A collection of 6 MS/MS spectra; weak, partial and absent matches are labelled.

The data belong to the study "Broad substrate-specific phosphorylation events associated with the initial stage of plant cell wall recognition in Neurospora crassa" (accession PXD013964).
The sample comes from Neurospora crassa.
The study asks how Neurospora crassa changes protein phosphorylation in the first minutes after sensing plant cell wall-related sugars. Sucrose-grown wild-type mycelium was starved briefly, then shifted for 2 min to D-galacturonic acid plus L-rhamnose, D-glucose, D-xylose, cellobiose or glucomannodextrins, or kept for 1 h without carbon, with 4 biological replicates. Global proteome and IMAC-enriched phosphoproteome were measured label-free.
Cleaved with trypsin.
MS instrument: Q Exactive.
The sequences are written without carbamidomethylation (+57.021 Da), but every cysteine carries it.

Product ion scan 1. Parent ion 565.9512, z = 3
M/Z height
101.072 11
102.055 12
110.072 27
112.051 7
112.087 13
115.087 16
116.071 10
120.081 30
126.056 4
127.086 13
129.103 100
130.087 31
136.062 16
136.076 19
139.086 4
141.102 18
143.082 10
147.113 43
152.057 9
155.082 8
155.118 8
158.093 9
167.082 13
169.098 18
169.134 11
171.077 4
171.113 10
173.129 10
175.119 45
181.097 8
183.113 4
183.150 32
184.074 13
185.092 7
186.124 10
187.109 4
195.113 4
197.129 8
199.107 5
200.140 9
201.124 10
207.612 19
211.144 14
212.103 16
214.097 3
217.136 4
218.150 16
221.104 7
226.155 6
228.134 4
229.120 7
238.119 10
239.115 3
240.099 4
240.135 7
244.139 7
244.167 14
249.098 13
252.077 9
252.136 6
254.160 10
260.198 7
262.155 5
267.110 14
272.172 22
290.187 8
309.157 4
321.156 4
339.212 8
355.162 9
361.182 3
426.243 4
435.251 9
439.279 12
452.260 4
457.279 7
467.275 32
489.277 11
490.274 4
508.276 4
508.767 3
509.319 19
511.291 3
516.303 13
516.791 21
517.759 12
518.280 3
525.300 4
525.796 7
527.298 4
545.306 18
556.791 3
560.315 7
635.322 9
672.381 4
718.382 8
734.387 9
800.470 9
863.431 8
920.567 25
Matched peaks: none
Ranked matches: not identified

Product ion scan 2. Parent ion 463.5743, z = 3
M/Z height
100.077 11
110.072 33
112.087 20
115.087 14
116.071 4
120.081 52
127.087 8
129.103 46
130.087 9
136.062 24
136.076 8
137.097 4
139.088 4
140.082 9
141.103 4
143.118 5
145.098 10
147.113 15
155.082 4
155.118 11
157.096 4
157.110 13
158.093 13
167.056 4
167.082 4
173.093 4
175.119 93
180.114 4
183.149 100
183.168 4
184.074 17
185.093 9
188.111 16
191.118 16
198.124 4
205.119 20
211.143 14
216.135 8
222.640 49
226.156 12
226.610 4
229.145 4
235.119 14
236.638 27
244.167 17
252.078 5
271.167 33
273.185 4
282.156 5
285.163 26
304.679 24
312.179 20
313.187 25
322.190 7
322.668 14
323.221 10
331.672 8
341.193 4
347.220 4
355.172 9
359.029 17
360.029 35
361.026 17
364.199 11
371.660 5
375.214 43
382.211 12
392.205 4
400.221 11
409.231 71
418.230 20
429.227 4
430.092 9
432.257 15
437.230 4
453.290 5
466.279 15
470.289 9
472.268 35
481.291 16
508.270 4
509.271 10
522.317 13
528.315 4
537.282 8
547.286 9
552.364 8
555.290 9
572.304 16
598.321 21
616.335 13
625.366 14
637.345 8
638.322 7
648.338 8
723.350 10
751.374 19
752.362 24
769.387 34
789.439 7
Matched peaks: imm. R-NH3 = 112.087, imm. F = 120.081, y1-H2O = 129.103, y1-NH3 = 130.087, y1 = 147.113, y3-H3PO4²⁺ = 157.096, b3²⁺ = 188.111, a2 = 191.118, y2-H2O = 226.156, b4²⁺ = 236.638, y2 = 244.167, b5²⁺ = 285.163, y3-H3PO4 = 313.187, a3 = 347.220, b3 = 375.214, b7²⁺ = 382.211, b4 = 472.268, y5-H3PO4 = 528.315, y6-H3PO4 = 625.366, y6 = 723.350
Ranked matches:
* AFRPPPPSKS[Phospho]PK - 95%
Modified residues: phosphorylation on S10; Elemental formula: C61H98N17O18P; Backbone bonds with an ion: 7 of 11; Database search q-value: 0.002; Specificity: one end was not made by the enzyme

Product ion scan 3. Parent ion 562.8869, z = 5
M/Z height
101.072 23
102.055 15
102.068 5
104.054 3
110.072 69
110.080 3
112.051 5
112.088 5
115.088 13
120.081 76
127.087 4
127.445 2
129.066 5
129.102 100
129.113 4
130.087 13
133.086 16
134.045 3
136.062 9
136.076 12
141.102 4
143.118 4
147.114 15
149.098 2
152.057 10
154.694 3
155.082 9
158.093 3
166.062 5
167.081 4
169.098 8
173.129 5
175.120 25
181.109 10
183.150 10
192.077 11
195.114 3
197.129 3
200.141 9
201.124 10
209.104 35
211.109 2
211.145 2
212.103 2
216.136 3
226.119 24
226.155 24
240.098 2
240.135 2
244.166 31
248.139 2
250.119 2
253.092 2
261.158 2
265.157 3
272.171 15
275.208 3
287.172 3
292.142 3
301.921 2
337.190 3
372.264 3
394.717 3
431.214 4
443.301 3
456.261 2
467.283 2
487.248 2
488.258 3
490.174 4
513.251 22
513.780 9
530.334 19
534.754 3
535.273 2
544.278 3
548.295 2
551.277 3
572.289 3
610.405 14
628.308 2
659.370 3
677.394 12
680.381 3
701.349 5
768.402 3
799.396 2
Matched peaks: imm. Q = 101.072, imm. E = 102.055, imm. H = 110.072, imm. F = 120.081, y1-H2O = 129.102, y1-NH3 = 130.087, y1 = 147.114, a2 = 181.109, b2 = 209.104, y2-H2O = 226.155, y2 = 244.166, SAK internal = 287.172, b3-H2O = 292.142, y3 = 372.264, y7-NH3²⁺ = 394.717, b8-H3PO4²⁺ = 431.214, y4 = 443.301, PS[Phospho]PQ internal = 490.174, y5 = 530.334, b5-H2O = 548.295
Ranked matches:
* AHTQKEPS[Phospho]PQPKPQQELQFSAKPK picked at isotope +1 - 55%
* AHT[Phospho]QKEPSPQPKPQQELQFSAKPK picked at isotope +1 - 30%
The fragments leave the site open.

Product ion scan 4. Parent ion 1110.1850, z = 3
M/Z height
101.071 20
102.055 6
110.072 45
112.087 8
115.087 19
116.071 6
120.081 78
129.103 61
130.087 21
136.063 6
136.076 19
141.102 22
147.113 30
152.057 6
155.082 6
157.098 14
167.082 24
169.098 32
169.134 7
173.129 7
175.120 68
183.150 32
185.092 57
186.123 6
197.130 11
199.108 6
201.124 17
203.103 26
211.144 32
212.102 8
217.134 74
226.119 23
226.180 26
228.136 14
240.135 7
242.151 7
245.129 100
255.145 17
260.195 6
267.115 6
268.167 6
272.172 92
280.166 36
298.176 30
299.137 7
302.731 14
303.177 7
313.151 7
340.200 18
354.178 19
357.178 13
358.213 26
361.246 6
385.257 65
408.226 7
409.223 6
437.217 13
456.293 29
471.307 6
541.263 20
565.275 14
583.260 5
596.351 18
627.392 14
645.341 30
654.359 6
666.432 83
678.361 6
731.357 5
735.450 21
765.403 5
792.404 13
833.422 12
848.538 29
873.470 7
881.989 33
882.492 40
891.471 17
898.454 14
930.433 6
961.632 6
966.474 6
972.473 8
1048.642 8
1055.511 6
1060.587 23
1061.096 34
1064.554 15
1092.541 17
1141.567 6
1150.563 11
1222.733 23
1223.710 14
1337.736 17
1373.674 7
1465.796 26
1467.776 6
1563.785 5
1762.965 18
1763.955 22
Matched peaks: imm. Q = 101.071, imm. E = 102.055, imm. H = 110.072, imm. R-NH3 = 112.087, imm. Y = 136.076, y1 = 175.120, b2-H2O = 185.092, b2 = 203.103, b3-H2O = 298.176, y4 = 471.307, y9 = 1064.554, y20-H3PO4²⁺ = 1092.541, y25-H3PO4²⁺ = 1373.674
Ranked matches:
* TTIPAGQYVDAESQHQVGS[Phospho]VDHAEQQPAKR picked at isotope +1 - 35%
* TTIPAGQYVDAES[Phospho]QHQVGSVDHAEQQPAKR picked at isotope +1 - 15%
* none of these - 50%
The fragments leave the site open.

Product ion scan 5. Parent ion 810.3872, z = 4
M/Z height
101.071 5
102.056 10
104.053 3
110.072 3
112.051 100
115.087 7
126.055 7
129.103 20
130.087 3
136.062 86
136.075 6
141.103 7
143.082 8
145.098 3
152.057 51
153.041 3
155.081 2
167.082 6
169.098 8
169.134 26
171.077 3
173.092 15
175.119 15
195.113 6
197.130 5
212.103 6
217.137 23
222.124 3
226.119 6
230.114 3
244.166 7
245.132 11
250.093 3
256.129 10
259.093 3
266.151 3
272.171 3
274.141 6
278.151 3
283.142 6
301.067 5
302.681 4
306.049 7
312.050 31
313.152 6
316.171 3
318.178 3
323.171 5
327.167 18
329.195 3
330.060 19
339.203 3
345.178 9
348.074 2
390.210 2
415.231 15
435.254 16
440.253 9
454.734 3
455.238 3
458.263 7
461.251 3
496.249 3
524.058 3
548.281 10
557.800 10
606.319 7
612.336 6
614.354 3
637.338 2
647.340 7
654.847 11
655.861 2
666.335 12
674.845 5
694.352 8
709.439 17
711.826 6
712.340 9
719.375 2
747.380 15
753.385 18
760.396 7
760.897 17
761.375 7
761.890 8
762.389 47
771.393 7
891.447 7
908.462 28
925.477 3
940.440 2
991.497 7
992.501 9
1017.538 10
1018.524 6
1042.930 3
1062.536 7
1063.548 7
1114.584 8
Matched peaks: imm. Q = 101.071, imm. M = 104.053, a2 = 115.087, b2 = 143.082, y1 = 175.119, b3-H2O = 212.103, y4-H2O²⁺ = 222.124, b3 = 230.114, b4-H2O = 313.152, y3 = 390.210, y4 = 461.251, y5 = 548.281, y11²⁺ = 557.800, y12²⁺ = 606.319, y6 = 647.340, y13²⁺ = 654.847, y10 = 1017.538, y11 = 1114.584
Ranked matches:
* AASTST[Phospho]PPPQQM[Oxidation]SARPPQPPPPTTAVSASQR picked at isotope +1 - 50%
* AASTS[Phospho]TPPPQQM[Oxidation]SARPPQPPPPTTAVSASQR picked at isotope +1 - 15%
* AASTSTPPPQQM[Oxidation]S[Phospho]ARPPQPPPPTTAVSASQR picked at isotope +1 - 10%
* AAST[Phospho]STPPPQQM[Oxidation]SARPPQPPPPTTAVSASQR picked at isotope +1 - 5%
* none of these - 20%
The fragments leave the site open.

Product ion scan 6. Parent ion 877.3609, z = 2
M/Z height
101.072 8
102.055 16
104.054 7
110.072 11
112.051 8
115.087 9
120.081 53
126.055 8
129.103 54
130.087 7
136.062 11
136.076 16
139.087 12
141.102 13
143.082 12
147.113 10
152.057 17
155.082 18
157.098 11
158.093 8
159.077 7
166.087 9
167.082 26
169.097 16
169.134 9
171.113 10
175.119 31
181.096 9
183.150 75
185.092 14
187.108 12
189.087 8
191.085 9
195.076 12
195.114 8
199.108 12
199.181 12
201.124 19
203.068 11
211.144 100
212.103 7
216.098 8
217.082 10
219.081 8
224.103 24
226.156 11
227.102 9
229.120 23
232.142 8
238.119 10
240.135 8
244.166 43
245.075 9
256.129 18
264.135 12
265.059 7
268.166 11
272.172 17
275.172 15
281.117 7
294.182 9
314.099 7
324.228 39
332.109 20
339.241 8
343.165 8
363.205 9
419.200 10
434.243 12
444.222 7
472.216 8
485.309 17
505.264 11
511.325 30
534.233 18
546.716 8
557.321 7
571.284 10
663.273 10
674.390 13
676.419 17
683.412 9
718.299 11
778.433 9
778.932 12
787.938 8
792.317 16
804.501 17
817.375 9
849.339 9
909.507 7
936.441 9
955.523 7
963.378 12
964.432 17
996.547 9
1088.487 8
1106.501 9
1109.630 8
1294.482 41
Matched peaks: none
Ranked matches: unidentified